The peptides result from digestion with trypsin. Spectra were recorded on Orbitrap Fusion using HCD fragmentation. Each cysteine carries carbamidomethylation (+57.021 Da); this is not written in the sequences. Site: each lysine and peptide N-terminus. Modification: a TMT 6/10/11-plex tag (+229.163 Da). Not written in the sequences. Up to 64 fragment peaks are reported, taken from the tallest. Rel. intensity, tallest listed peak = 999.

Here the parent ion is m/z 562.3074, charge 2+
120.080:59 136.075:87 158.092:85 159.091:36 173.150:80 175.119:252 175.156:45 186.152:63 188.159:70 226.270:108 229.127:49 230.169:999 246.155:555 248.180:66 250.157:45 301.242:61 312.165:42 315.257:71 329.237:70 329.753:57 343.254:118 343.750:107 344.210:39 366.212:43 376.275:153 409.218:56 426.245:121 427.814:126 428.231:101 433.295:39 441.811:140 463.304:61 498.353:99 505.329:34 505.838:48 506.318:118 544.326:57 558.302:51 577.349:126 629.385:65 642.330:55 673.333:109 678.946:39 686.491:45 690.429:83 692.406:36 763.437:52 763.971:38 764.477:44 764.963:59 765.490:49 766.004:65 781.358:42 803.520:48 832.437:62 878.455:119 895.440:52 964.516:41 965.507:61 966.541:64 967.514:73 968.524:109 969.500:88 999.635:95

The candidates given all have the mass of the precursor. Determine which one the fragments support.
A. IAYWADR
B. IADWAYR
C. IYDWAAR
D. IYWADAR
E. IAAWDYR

Candidate D: IYWADAR. Matched b and y ions by option: 5 for A, 4 for B, 6 for C, 8 for D and 3 for E.

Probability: 0.99
Assignments: imm Y 136.075, y1-NH3 158.092, imm W 159.091, y1 175.119, y2-NH3 229.127, tag ion 230.169, y2 246.155, a1 315.257, b1 343.254, b2 506.318, b3 692.406, b4 763.437, y6 781.358, b5 878.455